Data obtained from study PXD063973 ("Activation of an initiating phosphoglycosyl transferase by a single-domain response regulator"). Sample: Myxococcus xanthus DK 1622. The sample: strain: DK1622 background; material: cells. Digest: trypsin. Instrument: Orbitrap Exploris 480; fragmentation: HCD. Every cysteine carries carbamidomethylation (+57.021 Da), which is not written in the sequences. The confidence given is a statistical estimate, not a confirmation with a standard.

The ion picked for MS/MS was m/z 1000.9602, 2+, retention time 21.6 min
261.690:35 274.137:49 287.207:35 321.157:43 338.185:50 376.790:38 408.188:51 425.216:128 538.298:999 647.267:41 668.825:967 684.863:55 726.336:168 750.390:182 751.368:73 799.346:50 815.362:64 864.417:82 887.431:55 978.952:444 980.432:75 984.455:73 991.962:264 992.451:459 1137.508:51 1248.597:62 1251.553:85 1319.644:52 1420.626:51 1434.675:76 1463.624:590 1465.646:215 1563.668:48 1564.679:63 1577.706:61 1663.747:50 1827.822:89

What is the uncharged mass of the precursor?
First m/z − 1.00728, then × 2: 1999.906 Da.

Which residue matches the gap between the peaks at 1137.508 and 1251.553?
The separation is 114.045, consistent with asparagine (N) at residue mass 114.043.

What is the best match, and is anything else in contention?
TATFEDAMNRNPDLSYR, probability 99%

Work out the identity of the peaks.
{"y2+": 338.185, "y3+": 425.216, "y4+": 538.298, "y6+": 750.390, "y7+": 864.417, "y11++": 668.825, "y12++": 726.336, "b3+": 274.137, "b10+": 1137.508, "b11+": 1251.553, "b13+": 1463.624, "b15+": 1663.747, "y2-NH3+": 321.157, "y3-NH3+": 408.188, "y10-NH3+": 1248.597, "y13-NH3+": 1563.668, "b6-H2O+": 647.267, "precursor-H2O++": 991.962, "precursor-NH3++": 992.451, "y13-NH3+ 13C": 1564.679}

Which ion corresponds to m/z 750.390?
What appears at m/z 750.390 is y6+, namely the last 6 residues (PDLSYR), charge 1+.